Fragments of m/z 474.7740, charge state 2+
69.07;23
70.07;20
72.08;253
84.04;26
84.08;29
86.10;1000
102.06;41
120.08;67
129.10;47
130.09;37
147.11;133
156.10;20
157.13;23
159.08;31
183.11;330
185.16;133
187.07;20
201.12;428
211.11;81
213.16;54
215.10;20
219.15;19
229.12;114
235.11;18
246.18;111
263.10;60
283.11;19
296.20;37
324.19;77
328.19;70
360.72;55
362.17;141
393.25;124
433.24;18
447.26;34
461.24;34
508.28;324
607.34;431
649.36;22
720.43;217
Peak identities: 72.08: Imm-V | 84.04: Imm-E-H2O | 84.08: Imm-K-NH3 | 86.10: Imm-L/I | 102.06: a1 | 120.08: Imm-F | 129.10: y1-H2O | 130.09: y1-NH3 | 147.11: y1 | 185.16: internal-VI-CO | 201.12: a2 | 211.11: b2-H2O | 213.16: internal-VI | 215.10: internal-VD | 229.12: b2 | 235.11: internal-DF-CO | 246.18: y2 | 263.10: internal-DF | 324.19: b3-H2O | 328.19: internal-IVD | 360.72: y6^2 | 362.17: internal-VDF | 393.25: y3 | 461.24: internal-VDFV | 508.28: y4 | 607.34: y5 | 720.43: y6
Top candidate: EVIVDFVK
Probability correct: 0.99
Modified residues: none | Calculated monoisotopic mass: 947.5328 Da | Precursor error: +0.7 ppm | Share of listed intensity explained: 87% | Backbone bonds with an ion: 6 of 7 | Source protein: Probable branched-chain-amino-acid aminotransferase (ilvE, P54691) | Residues: 81-88 | Species: Synechocystis sp. | Residues the ladder does not order: E1-V2

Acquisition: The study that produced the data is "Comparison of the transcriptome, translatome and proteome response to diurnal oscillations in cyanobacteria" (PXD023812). Sample: Synechocystis sp. PCC 6803 substr. GT-I. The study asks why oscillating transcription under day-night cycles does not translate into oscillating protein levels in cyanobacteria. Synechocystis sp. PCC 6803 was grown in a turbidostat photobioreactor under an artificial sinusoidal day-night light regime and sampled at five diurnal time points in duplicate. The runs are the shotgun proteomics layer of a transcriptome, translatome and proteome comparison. Recorded for this sample: strain: PCC 6803 substrain GT-I; material: cells; medium: BG-11; setting: turbidostat photobioreactor, artificial day-night light regime, 7% CO2. Peptides were produced with trypsin as the protease. The instrument in this experiment was Q Exactive HF; ions were fragmented by HCD.